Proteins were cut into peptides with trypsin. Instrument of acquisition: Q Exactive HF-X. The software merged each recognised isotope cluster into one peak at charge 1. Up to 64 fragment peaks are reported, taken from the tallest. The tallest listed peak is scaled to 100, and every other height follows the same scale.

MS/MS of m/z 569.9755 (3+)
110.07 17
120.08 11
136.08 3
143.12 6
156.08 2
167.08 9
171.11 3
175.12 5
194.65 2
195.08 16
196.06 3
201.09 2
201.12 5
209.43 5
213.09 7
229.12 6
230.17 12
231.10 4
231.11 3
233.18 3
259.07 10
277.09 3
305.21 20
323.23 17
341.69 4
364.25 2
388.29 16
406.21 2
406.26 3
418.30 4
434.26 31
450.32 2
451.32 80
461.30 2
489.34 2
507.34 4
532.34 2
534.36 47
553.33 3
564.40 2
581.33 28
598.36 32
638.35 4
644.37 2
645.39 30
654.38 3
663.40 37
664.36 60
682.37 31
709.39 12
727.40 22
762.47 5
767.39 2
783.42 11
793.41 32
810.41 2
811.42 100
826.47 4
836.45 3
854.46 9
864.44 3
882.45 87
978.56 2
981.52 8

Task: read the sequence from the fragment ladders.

Precursor at m/z 569.9755 and 3+, hence neutral mass 1706.905 Da.

Stepping through the y ions from the C-terminus, beginning from water plus a proton (19.018):
y1 451.32: +432.30 = K(+304.21)
y2 598.36: +147.04 = M(+15.99)
y3 727.40: +129.04 = E
y4 826.47: +99.07 = V
MH+ minus the last y ion: 881.44 = a gap, left open

b ladder, starting at 1.007 for a proton, read from the N-terminus:
b1 434.26: +433.25 = E with the terminal +304.21
b2 581.33: +147.07 = F
b3 682.37: +101.04 = T
b4 811.42: +129.05 = E
b5 882.45: +71.03 = A
b6 981.52: +99.07 = V
From the last b ion to the whole peptide (MH+ - H2O): 708.38 = a gap, left open

Assigned peptide [TMTpro]-EFTEAVEM[Oxidation]K[TMTpro], theoretical mass 1706.905 Da.

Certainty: 99%
Matched peaks: b4 (811.42) | b5 (882.45) | y1 (451.32) | b3-H2O (664.36) | y2-CH4SO (534.36) | y3-CH4SO (663.40) | y2 (598.36) | b4-H2O (793.41) | b1 (434.26) | b3 (682.37) | b2 (581.33) | y3 (727.40) | cleaved tag (305.21) | y3-H2O (709.39) | a4 (783.42) | imm(F) (120.08) | int EM[Oxidation]-H2O (259.07) | precursor++ (854.46) | b6 (981.52) | int TE-H2O (213.09) | int AV-CO (143.12) | int VE (229.12) | y4-CH4SO (762.47) | int VE-CO (201.12) | y4 (826.47) | int TE (231.10) | int AV (171.11) | a2 (553.33) | int EM[Oxidation] (277.09) | b5-H2O (864.44) | a1 (406.26) | a3 (654.38) | int EA (201.09)